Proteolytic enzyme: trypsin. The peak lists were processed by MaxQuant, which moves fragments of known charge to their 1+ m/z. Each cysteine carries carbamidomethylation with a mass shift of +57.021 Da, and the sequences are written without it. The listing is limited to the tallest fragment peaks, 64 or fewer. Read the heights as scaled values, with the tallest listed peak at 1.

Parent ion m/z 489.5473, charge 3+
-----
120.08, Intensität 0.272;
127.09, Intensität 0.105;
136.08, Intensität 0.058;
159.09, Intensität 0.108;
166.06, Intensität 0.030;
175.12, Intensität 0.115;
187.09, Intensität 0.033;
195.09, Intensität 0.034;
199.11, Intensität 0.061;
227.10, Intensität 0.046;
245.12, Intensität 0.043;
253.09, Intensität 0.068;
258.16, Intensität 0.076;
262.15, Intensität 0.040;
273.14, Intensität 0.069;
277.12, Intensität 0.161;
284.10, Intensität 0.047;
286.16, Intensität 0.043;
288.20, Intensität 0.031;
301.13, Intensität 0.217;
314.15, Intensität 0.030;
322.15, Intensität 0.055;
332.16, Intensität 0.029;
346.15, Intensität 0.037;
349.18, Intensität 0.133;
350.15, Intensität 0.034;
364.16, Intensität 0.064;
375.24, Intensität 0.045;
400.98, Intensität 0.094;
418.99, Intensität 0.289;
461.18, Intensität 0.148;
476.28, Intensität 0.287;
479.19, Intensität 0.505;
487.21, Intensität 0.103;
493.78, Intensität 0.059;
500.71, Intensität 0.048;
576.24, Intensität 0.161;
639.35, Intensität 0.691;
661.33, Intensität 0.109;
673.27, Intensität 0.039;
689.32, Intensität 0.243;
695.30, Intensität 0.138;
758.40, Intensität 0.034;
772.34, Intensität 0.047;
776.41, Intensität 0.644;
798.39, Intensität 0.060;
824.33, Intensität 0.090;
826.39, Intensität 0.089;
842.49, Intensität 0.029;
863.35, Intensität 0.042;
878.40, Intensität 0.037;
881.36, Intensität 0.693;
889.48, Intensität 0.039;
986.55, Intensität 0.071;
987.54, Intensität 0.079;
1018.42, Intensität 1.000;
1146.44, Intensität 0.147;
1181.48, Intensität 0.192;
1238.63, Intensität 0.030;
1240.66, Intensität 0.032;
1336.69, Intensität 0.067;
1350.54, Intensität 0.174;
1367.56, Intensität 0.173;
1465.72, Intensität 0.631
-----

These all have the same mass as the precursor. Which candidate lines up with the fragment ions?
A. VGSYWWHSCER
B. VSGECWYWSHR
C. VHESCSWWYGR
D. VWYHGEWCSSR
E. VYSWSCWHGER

The answer is D. Ion matches (b and y): 2 for A, 2 for B, 2 for C, 12 for D and 2 for E.

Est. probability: 99%
Fragment annotation: y_1 175.12 | y_2 262.15 | y_3 349.18 | y_5 695.30 | y_6 824.33 | y_7 881.36 | y_8 1018.42 | y_9 1181.48 | y_10 1367.56 | b_2 286.16 | b_5 2+ 322.15 | b_6 772.34 | y_2-NH3 245.12 | y_3-NH3 332.16 | y_7-H2O 863.35 | y_8-H2O 2+ 500.71 | y_10-NH3 1350.54 | a_2 258.16 | internal-WYH 487.21 | immonium Y 136.08 | immonium W 159.09